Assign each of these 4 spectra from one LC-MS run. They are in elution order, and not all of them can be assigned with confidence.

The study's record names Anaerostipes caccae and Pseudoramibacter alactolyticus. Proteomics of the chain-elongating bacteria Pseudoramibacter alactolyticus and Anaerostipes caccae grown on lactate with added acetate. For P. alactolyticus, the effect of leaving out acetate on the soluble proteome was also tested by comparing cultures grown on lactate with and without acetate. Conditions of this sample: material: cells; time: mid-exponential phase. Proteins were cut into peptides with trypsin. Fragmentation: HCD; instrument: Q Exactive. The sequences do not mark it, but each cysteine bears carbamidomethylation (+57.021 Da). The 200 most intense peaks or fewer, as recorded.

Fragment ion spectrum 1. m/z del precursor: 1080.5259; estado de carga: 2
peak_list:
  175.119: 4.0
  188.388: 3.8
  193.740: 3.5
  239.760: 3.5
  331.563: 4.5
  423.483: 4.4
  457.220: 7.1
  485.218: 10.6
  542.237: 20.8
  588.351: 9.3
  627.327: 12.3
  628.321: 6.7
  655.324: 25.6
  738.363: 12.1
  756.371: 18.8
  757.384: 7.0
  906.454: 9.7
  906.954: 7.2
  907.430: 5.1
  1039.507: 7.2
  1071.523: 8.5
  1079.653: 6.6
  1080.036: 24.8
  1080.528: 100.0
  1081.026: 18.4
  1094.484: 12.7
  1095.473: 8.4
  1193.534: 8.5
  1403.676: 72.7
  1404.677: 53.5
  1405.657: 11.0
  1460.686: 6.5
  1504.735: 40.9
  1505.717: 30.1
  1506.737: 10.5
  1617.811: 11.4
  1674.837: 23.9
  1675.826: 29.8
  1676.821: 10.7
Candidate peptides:
  AFEHGITPIVCCGETLAQR via the M+1 peak [99%]
Labelled peaks: 175.119 y1, 457.220 a4, 485.218 b4, 542.237 b5, 588.351 y5, 627.327 a6, 655.324 b6, 738.363 b7-H2O, 756.371 b7, 757.384 y7-NH3, 906.454 y16^2, 906.954 y16^2 M+1, 1071.523 p-NH3^2, 1094.484 y9, 1193.534 y10, 1403.676 y12, 1404.677 y12 M+1, 1504.735 y13, 1617.811 y14, 1674.837 y15

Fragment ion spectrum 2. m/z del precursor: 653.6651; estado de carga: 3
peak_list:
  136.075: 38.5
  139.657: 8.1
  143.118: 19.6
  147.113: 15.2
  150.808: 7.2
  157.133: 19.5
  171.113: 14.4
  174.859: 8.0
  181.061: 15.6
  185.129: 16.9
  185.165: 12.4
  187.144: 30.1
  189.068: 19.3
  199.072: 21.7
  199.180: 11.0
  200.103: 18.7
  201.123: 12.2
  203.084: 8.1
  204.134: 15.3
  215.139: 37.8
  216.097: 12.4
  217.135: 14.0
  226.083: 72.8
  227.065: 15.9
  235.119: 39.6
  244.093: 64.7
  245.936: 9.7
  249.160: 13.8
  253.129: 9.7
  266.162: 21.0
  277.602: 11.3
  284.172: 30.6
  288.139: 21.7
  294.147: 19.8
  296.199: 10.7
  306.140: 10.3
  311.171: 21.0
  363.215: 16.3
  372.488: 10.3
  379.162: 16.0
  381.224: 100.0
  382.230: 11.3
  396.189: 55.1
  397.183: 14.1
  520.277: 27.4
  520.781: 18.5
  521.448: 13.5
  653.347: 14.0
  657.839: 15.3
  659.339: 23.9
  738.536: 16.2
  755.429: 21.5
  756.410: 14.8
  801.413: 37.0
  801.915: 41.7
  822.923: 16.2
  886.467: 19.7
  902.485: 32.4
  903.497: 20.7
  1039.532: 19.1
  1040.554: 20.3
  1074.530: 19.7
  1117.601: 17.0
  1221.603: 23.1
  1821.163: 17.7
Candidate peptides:
  ENIGMVFQHFNLFPHK via the M+1 peak [99%]
Labelled peaks: 147.113 y1, 216.097 a2, 226.083 b2-H2O, 227.065 b2-NH3, 244.093 b2, 266.162 y2-H2O, 284.172 y2, 288.139 GMV internal, 363.215 y3-H2O, 381.224 y3, 382.230 y3 M+1, 396.189 b4-H2O, 520.277 y8^2, 520.781 y8^2 M+1, 657.839 y10^2, 801.413 y13^2, 801.915 y13^2 M+1, 902.485 y7

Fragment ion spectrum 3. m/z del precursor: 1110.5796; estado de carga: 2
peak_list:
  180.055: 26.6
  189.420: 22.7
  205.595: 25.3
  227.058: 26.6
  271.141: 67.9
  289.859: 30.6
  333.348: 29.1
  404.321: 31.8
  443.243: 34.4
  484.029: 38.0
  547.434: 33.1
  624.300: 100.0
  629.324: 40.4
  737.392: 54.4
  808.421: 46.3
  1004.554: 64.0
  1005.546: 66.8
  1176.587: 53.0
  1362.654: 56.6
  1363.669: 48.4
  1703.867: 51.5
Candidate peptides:
  GVNFVNLIDAGDPVAIGAAYDK via the M+1 peak [80%]
  GVNFVN(+0.98)LIDAGDPVAIGAAYDK [10%]
Labelled peaks, assuming the first: 271.141 b3, 624.300 y6, 737.392 y7, 808.421 y8, 1004.554 y10, 1176.587 y12, 1362.654 y14, 1363.669 y14 M+1

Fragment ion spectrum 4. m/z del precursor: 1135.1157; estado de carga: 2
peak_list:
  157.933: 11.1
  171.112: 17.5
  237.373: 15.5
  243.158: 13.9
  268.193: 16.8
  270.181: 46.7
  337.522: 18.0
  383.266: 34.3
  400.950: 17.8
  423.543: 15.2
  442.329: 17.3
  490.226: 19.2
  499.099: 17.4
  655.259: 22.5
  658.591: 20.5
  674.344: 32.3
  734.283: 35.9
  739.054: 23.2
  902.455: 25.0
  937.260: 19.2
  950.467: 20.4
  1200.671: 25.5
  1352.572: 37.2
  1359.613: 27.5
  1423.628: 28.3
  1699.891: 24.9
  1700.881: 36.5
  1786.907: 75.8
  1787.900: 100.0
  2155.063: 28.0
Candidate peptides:
  VAVLVSGGGTNLQAVIDAIEEGR via the M+1 peak [90%]
Labelled peaks: 171.112 b2, 270.181 b3, 383.266 b4, 490.226 y4, 674.344 y6, 902.455 y8, 1786.907 y18, 1787.900 y18 M+1